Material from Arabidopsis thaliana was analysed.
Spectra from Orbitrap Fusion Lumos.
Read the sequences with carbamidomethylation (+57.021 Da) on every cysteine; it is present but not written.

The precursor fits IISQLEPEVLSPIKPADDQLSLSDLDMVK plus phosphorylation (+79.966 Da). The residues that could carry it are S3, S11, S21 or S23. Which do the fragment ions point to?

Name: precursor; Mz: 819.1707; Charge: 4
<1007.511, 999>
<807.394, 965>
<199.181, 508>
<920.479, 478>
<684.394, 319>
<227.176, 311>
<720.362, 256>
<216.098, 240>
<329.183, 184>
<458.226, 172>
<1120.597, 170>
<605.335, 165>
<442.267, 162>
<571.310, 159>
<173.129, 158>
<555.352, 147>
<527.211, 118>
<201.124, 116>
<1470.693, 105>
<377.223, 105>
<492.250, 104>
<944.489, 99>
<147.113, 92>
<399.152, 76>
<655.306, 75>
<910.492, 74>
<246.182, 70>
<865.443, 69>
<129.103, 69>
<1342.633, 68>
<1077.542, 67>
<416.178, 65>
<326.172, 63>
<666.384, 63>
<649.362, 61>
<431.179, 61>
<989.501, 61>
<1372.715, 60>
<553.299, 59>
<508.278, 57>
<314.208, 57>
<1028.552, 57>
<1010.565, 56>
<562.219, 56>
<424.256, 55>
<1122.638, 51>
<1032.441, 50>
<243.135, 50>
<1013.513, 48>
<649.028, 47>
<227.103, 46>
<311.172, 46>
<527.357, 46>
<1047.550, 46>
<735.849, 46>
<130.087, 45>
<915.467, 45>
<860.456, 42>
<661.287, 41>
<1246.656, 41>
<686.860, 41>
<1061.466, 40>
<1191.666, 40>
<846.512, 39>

Checked against b4 at 442.267, b5 at 555.352 and b6 at 684.394: S11 fits, no fit for S3. y17++ at 944.489, y9 at 1007.511 and y10 at 1120.597 will fit S11 but will not fit S21. Localization to S11 is in line with y7 at 807.394, y8 at 920.479 and y9 at 1007.511; localization to S23 is not. The modification is located at S11, i.e. IISQLEPEVLS[Phospho]PIKPADDQLSLSDLDMVK.

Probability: 0.99
Peak identities:
m/z 129.103: y1-H2O
m/z 130.087: y1-NH3
m/z 147.113: y1
m/z 173.129: internal-IS-CO
m/z 199.181: a2
m/z 201.124: internal-IS
m/z 216.098: internal-SQ
m/z 227.103: internal-EP
m/z 227.176: b2
m/z 243.135: internal-LE
m/z 246.182: y2
m/z 311.172: internal-ISQ-H2O
m/z 314.208: b3
m/z 326.172: internal-PEV
m/z 329.183: internal-ISQ
m/z 377.223: y3
m/z 399.152: internal-PADD
m/z 424.256: b4-H2O
m/z 431.179: internal-SDLD
m/z 442.267: b4
m/z 458.226: internal-SQLE
m/z 492.250: y4
m/z 527.211: internal-PADDQ
m/z 527.357: a5
m/z 555.352: b5
m/z 605.335: y5
m/z 666.384: b6-H2O
m/z 684.394: b6
m/z 720.362: y6
m/z 807.394: y7
m/z 910.492: b8
m/z 920.479: y8
m/z 944.489: y17++
m/z 989.501: y9-H2O
m/z 1007.511: y9
m/z 1013.513: b18++
m/z 1028.552: b19-H3PO4++
m/z 1077.542: b19++
m/z 1120.597: y10
m/z 1122.638: b10
m/z 1191.666: b11-H3PO4
m/z 1246.656: y23-H3PO4++